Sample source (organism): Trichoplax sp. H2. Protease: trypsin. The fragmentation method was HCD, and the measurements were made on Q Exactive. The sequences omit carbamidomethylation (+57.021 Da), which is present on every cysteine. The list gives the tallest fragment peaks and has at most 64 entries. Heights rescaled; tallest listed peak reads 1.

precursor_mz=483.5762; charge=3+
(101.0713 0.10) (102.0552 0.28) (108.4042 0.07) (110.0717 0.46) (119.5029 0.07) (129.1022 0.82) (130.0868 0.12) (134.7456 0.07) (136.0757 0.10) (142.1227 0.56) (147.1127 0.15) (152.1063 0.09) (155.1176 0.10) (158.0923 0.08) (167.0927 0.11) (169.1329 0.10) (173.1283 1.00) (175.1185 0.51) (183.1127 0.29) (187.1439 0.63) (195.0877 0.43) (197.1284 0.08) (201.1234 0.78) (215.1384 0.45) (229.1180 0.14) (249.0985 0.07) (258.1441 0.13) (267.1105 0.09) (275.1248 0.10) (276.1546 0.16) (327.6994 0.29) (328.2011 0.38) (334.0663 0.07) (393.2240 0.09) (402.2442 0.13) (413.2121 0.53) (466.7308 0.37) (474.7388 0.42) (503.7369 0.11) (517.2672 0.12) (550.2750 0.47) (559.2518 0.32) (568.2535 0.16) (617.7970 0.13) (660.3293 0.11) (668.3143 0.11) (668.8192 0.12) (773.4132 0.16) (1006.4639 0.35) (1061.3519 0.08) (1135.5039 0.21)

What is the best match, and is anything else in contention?
ITVENDQVHHEK
Estimated probability: 99%
Alternative assignments: none in contention

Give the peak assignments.
imm Q 101.0713
imm E 102.0552
imm H 110.0717
y1-H2O 129.1022
y1-NH3 130.0868
y1 147.1127
a2 187.1439
b2-H2O 197.1284
b2 215.1384
y2-H2O 258.1441
y2 276.1546
y3 413.2121
y8²⁺ 503.7369
y4 550.2750
y9-H2O²⁺ 559.2518
y9²⁺ 568.2535
y10²⁺ 617.7970
y11²⁺ 668.3143
y11²⁺ iso1 668.8192
y8 1006.4639
y9 1135.5039

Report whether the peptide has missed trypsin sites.
None were missed.

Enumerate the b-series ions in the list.
b2.

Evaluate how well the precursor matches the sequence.
The expected m/z is 483.5758, making the error +0.8 ppm.

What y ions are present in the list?
y1, y2, y3, y4, y8, y9, y10 and y11.